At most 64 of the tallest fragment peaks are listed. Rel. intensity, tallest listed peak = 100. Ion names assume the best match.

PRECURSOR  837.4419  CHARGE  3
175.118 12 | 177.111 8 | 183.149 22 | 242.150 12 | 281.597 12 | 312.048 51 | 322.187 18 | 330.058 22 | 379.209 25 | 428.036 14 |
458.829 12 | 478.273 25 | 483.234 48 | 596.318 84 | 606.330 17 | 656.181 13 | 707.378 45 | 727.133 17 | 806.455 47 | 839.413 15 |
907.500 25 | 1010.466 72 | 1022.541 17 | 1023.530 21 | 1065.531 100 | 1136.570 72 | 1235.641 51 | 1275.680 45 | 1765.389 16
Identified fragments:
175.118	y1 +R
322.187	y2 +F
379.209	y3 +G
478.273	y4 +V
606.330	y5 +Q
707.378	y6 +T
907.500	y8 +SL
1022.541	y9 +D
1136.570	y10 +N
1235.641	y11 +V
483.234	b4
596.318	b5 +L
806.455	b7 +PL
1065.531	b10 +SDG
1275.680	b12 +PI
Interpretation: (fo)-VFAHLPLSDGPIVNDSLTQVGFR
Confidence: probable
PTMs: formylation on the N-terminus
Elemental formula: C114H176N30O34
Calculated monoisotopic mass: 2509.2965 Da
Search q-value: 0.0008
From protein: Aspartate/glutamate leucyltransferase (bpt, B8GVD8)
Location: 31-53
Protein's organism: Caulobacter vibrioides
Neutral mass: 2509.304 Da
Order taken from the database: V1-H4, P6-L7, S8-G10, P11-I12, S16-L17

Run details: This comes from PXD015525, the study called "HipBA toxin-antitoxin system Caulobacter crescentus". The sample under study is from Caulobacter vibrioides NA1000. The sample: strain: NA1000; material: cells; genotype: wild type; time: exponential phase; medium: PYE; extract: SCX fraction, IMAC phosphopeptide enrichment. The peptides result from digestion with trypsin. Tandem mass spectra were obtained on Q Exactive by means of HCD fragmentation.